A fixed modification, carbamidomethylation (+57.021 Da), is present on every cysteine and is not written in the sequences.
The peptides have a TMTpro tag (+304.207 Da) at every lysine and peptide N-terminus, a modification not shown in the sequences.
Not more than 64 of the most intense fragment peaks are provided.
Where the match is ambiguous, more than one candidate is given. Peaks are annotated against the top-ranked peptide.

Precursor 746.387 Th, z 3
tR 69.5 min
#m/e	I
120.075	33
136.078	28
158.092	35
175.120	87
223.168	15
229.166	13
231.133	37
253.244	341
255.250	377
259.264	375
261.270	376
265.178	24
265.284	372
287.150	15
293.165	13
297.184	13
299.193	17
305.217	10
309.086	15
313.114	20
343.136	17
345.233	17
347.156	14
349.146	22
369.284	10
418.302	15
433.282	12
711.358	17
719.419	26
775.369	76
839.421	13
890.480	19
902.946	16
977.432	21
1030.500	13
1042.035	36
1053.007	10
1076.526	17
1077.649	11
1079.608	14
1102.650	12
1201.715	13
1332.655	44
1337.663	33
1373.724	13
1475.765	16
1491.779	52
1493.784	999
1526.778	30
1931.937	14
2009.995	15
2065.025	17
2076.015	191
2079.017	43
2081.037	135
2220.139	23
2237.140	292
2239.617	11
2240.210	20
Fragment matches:
- 136.08: imm(Y)
- 158.09: y1-NH3
- 175.12: y1
- 711.36: b3
- 839.42: b4
- 902.95: y13++
- 1079.61: y7
- 1526.78: y11
- 2237.14: prec
Sequence: QYDQFGDDKSQAAR
Certainty: 0.90
Bond coverage: 5 of 13
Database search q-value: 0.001
Protein match: DnaJ homolog subfamily B member 12 isoform X2 (Dnajb12, A0A9J7EWE0)
Organism: Cricetulus griseus
Neutral mass: 2236.139 Da
Residues the ladder does not order: Y2-D3, F5-D7, D8-A13

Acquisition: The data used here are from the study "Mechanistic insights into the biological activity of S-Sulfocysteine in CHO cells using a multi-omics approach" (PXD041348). Organism(s): Cricetulus griseus. Sample conditions: run type: fraction series; strain: CHO-K1 GS; material: cells; extract: tryptic peptides, high pH reversed-phase fraction; fraction: fraction 2. Protease for the digest: trypsin. Instrument for these spectra: timsTOF Pro.